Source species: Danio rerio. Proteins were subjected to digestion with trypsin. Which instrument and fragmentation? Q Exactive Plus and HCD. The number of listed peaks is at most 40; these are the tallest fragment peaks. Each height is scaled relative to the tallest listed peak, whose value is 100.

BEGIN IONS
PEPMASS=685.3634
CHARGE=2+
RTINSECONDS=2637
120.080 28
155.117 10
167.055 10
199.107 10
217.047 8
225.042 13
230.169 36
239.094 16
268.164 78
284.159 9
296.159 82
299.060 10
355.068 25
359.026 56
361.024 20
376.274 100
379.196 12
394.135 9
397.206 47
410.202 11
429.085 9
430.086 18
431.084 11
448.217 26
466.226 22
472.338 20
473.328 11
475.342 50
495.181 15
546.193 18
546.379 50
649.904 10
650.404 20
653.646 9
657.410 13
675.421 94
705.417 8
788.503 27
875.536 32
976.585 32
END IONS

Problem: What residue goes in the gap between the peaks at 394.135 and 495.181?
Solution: Gap of 101.046 observed, consistent with residue mass 101.048 for threonine (T).

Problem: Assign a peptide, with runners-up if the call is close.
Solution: [Acetyl]-AS[Phospho]ITSIEAVK[TMT6plex] [99%]

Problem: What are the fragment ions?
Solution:
y1: 376.274
y2: 475.342
y3: 546.379
y4: 675.421
y5: 788.503
y6: 875.536
y7: 976.585
b3: 394.135
b4: 495.181
y4-H2O: 657.410
b3-H3PO4: 296.159
b4-H3PO4: 397.206
cleaved tag: 230.169

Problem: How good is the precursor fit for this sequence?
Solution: Expected m/z 685.3625; deviation +1.3 ppm.